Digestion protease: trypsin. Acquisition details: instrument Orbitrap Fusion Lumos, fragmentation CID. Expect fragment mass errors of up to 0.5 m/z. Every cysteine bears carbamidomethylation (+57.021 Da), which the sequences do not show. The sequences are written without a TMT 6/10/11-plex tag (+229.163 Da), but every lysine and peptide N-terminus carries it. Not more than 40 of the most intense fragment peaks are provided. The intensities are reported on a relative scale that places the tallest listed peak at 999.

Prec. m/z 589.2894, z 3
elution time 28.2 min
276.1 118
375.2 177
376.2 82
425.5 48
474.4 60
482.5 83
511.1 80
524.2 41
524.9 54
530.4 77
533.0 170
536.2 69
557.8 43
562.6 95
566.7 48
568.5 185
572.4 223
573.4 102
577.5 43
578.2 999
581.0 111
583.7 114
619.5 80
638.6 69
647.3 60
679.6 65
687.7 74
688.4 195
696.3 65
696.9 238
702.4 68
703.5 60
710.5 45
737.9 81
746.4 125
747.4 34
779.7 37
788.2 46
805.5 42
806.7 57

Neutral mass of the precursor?
Subtract 1.00728 from the m/z and multiply the result by 3: 1764.846 Da.

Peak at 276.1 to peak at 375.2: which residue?
The observed gap, 99.1, agrees with the residue mass of valine (V), 99.1.

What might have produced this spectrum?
{"LCENGNM[Oxidation]NNVVTR": 0.99}

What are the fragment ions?
276.1,y2
375.2,y3
474.4,y4
702.4,y6
425.5,y7++
482.5,y8++
746.4,b4
533.0,b7++
581.0,b8-H2O++
583.7,precursor-H2O+++
747.4,b4 isotope

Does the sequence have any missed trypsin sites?
No missed sites.